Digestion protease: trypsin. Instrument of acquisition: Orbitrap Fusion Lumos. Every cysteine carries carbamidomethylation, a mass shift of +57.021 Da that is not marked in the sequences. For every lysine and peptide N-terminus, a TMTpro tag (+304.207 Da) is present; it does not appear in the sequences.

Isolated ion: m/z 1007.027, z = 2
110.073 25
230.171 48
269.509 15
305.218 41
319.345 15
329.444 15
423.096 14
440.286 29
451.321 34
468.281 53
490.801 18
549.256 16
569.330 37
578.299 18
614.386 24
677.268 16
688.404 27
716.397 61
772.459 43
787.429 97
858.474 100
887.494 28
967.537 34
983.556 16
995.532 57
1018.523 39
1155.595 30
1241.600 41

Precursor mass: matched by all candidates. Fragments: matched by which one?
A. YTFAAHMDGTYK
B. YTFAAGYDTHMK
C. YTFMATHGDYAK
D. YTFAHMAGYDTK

Answer: A
Compare the matched b and y ions: 14 for A, 8 for B, 4 for C and 6 for D.

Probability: 0.99
Annotated peaks: imm H = 110.073, whole tag = 305.218, a1 = 440.286, y1 = 451.321, b1 = 468.281, b2 = 569.330, y7^2+ = 578.299, y2 = 614.386, a3 = 688.404, b3 = 716.397, y4 = 772.459, b4 = 787.429, b5 = 858.474, y5 = 887.494, a6 = 967.537, b6 = 995.532, y6 = 1018.523, y7 = 1155.595, b8 = 1241.600